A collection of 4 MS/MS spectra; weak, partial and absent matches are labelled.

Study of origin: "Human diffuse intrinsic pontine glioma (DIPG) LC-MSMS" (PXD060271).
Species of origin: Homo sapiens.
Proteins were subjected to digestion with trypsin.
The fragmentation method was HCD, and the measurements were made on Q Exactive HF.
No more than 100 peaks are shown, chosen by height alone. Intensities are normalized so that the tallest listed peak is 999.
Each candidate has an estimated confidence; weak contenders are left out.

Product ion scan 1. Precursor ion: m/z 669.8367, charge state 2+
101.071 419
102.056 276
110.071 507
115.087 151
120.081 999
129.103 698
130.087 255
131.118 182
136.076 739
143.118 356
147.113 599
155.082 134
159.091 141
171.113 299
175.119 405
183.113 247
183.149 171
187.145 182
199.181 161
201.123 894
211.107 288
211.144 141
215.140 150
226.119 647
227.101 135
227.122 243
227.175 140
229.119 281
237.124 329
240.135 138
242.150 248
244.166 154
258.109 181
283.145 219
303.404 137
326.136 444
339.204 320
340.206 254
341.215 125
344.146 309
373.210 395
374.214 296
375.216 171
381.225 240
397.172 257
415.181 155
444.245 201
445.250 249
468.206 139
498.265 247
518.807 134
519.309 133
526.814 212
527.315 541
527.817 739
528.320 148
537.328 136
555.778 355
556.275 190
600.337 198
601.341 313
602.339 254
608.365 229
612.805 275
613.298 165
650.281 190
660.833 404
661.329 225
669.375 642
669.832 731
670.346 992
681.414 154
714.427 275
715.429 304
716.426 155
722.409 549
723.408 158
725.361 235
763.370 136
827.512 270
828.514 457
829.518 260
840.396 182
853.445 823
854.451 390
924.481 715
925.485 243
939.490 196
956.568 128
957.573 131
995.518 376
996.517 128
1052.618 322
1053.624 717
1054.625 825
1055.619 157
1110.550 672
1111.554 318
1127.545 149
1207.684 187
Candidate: EVDAAMNARPHK - 0.99
Peak annotations: [(201.12, "a2"), (853.45, "y7"), (669.83, "p²⁺"), (924.48, "y8"), (129.10, "y1-H2O"), (1110.55, "y10"), (147.11, "y1"), (722.41, "y6"), (110.07, "imm H"), (326.14, "b3-H2O"), (660.83, "p-H2O²⁺"), (854.45, "y7 iso1"), (995.52, "y9"), (555.78, "y10²⁺"), (1111.55, "y10 iso1"), (344.15, "b3"), (211.11, "b2-H2O"), (229.12, "b2"), (102.06, "a1"), (397.17, "b4-H2O"), (130.09, "y1-NH3"), (498.27, "y9²⁺"), (925.49, "y8 iso1"), (381.23, "y3"), (608.37, "y5"), (661.33, "p-H2O²⁺ iso1"), (556.28, "y10²⁺ iso1"), (258.11, "int(DAA)"), (723.41, "y6 iso1"), (415.18, "b4"), (468.21, "b5-H2O"), (537.33, "y4"), (996.52, "y9 iso1")]

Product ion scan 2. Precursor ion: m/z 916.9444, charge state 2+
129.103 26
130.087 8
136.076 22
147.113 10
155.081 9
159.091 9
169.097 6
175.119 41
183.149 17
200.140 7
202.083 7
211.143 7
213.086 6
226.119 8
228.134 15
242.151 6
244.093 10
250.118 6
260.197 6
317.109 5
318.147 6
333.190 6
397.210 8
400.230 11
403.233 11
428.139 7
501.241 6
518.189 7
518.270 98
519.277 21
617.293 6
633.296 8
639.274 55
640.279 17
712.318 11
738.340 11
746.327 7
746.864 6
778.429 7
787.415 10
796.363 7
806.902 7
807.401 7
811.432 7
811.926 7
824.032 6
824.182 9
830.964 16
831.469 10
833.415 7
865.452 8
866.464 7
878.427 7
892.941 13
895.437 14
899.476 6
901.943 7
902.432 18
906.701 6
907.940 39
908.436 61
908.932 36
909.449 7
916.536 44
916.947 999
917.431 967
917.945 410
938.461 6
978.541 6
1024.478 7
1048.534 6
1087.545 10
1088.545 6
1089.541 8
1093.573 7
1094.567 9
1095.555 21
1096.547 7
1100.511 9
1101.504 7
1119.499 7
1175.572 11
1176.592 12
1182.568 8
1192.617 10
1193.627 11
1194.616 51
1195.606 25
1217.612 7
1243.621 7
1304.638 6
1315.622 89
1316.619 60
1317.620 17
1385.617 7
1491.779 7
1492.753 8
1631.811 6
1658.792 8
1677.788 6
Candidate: YGPIADVSIVYDQQSR with a sodium ion in place of a proton (+21.982 Da); the site is not settled - 0.90
Peak annotations: [(916.95, "p²⁺"), (518.27, "y4"), (1315.62, "b12"), (908.44, "p-NH3²⁺"), (1316.62, "b12 iso1"), (639.27, "b6"), (1194.62, "y10"), (175.12, "y1"), (907.94, "p-H2O²⁺"), (908.93, "p-NH3²⁺ iso1"), (136.08, "imm Y"), (519.28, "y4 iso1"), (1095.56, "y9"), (1317.62, "b12 iso2"), (640.28, "b6 iso1"), (183.15, "int(PI-CO)"), (895.44, "y7"), (1176.59, "y10-H2O"), (738.34, "b7"), (244.09, "int(DQ)"), (155.08, "int(GP)"), (633.30, "y5"), (1658.79, "b15"), (1182.57, "b11-H2O"), (806.90, "y14²⁺"), (807.40, "y14²⁺ iso1"), (796.36, "y6"), (211.14, "int(PI)"), (1385.62, "y12-NH3"), (501.24, "y4-NH3"), (318.15, "b3"), (938.46, "b9")]

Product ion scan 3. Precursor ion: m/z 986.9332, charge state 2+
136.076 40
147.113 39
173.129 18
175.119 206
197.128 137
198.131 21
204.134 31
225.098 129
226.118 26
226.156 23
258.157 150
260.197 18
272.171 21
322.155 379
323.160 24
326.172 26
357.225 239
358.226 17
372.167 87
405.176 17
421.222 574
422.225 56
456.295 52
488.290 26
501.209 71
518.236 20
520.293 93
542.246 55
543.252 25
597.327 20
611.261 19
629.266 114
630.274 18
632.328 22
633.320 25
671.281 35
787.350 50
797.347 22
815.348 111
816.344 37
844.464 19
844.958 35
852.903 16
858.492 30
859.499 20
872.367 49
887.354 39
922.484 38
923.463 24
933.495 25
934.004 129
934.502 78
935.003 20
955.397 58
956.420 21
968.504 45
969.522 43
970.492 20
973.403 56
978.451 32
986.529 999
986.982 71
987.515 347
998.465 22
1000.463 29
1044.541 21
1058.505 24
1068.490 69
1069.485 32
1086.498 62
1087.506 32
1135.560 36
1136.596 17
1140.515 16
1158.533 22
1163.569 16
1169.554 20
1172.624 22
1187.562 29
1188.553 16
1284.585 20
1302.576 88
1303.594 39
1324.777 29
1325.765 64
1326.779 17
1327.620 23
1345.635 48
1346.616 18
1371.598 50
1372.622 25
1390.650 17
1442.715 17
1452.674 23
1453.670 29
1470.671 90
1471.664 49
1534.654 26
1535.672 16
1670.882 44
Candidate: SHFEQWGTLTDC(triox)VVM(ox)R - 0.90
Peak annotations: [(421.22, "y3"), (322.16, "y2"), (357.23, "y3-CH4SO"), (175.12, "y1"), (258.16, "y2-CH4SO"), (225.10, "b2"), (629.27, "b5"), (815.35, "b6"), (520.29, "y4"), (1302.58, "b11"), (372.17, "b3"), (501.21, "b4"), (1068.49, "b9-H2O"), (1086.50, "b9"), (955.40, "b8-H2O"), (422.23, "y3 iso1"), (973.40, "b8"), (542.25, "y9-H2O²⁺"), (456.30, "y4-CH4SO"), (787.35, "a6"), (872.37, "b7"), (887.35, "y7"), (816.34, "b6 iso1"), (671.28, "y5"), (1087.51, "b9 iso1"), (1069.49, "b9-H2O iso1"), (1187.56, "b10"), (323.16, "y2 iso1"), (1058.51, "a9"), (797.35, "b6-H2O"), (1169.55, "b10-H2O"), (611.26, "b5-H2O"), (630.27, "b5 iso1"), (358.23, "y3-CH4SO iso1"), (405.18, "int(FEQ)"), (1140.52, "y10-H2O")]

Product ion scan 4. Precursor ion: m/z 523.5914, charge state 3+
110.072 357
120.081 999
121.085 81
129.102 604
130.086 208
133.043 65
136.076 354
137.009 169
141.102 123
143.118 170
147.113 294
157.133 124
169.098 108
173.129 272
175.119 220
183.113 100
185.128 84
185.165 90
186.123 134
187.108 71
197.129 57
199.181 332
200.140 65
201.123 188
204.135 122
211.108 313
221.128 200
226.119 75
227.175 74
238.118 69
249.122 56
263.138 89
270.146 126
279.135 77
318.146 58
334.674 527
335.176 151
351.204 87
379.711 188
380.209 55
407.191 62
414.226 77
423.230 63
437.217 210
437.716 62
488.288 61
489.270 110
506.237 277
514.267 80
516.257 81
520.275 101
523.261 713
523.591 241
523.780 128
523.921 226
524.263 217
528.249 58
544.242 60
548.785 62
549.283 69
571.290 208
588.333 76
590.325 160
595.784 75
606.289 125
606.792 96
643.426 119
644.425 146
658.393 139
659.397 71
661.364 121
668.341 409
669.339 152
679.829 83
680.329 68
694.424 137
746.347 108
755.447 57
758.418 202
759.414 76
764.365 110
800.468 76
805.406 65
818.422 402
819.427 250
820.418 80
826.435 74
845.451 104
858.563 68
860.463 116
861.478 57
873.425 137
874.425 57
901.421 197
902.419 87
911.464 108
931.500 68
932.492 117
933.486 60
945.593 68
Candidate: IN(-nh3)FDKYHPGYFGK - 0.75
Peak annotations: [(120.08, "imm F"), (129.10, "y1-H2O"), (334.67, "y6²⁺"), (668.34, "y6"), (110.07, "imm H"), (136.08, "imm Y"), (211.11, "b2"), (147.11, "y1"), (523.59, "p³⁺"), (523.92, "p³⁺ iso1"), (130.09, "y1-NH3"), (571.29, "y5"), (901.42, "b7"), (669.34, "y6 iso1"), (335.18, "y6²⁺ iso1"), (873.43, "a7"), (186.12, "y2-H2O"), (606.29, "y10²⁺"), (204.14, "y2"), (764.37, "b6"), (746.35, "b6-H2O"), (183.11, "a2"), (606.79, "y10²⁺ iso1"), (351.20, "y3"), (902.42, "b7 iso1"), (679.83, "y11²⁺"), (121.09, "imm F iso1"), (514.27, "y4"), (187.11, "y2-NH3"), (549.28, "y9²⁺ iso1"), (680.33, "y11²⁺ iso1"), (805.41, "y7"), (548.79, "y9²⁺"), (407.19, "int(DKY)"), (318.15, "int(PGY)"), (528.25, "b9²⁺"), (874.43, "a7 iso1"), (249.12, "y4-NH3²⁺")]